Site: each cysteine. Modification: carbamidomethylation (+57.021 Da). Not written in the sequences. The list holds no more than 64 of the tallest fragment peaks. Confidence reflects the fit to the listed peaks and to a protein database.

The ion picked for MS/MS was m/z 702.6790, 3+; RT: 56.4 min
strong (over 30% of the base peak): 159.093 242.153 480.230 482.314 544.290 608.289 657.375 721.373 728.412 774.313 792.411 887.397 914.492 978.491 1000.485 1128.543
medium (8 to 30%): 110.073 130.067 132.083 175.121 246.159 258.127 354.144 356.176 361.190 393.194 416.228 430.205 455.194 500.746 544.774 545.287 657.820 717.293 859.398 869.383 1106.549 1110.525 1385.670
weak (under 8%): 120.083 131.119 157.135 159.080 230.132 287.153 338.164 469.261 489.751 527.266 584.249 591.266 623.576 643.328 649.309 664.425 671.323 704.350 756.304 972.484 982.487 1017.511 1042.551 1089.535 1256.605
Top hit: SEHTFDGILQWAIQSM(ox)AR
Estimated confidence: very strong
PTMs: oxidation on M16
Chemical formula: C92H140N26O29S
Theoretical neutral mass: 2105.0000 Da
Error: +7.2 ppm
Bond coverage: 14 of 17
Protein's organism: Homo sapiens
Observed mass: 2105.015 Da
Order not shown by the fragments: S1-H3, F5-D6
Annotated peaks:
y1: 175.12
y2: 246.16
y3: 393.19
y4: 480.23
y5: 608.29
y6: 721.37
y6(2+): 361.19
y7: 792.41
y8: 978.49
y8(2+): 489.75
y9: 1106.55
b3: 354.14
b4: 455.19
b6: 717.29
b7: 774.31
b8: 887.40
b9: 1000.49
b9(2+): 500.75
b10: 1128.54
b11(2+): 657.82
b12: 1385.67
y4-64: 416.23
y5-64: 544.29
y5-17: 591.27
y6-64: 657.38
y6-17: 704.35
y7-64: 728.41
y8-64: 914.49
y9-64: 1042.55
y9-17: 1089.54
y9-18(2+): 544.77
b5-18: 584.25
b7-18: 756.30
b8-18: 869.38
b10-18: 1110.53
b11-17(2+): 649.31
a8: 859.40
a9: 972.48
WA-28 internal: 230.13
LQ internal: 242.15
WA internal: 258.13
imm. H: 110.07
imm. F: 120.08
imm. W: 159.09

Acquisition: Species: Homo sapiens. Tandem mass spectra were obtained by HCD.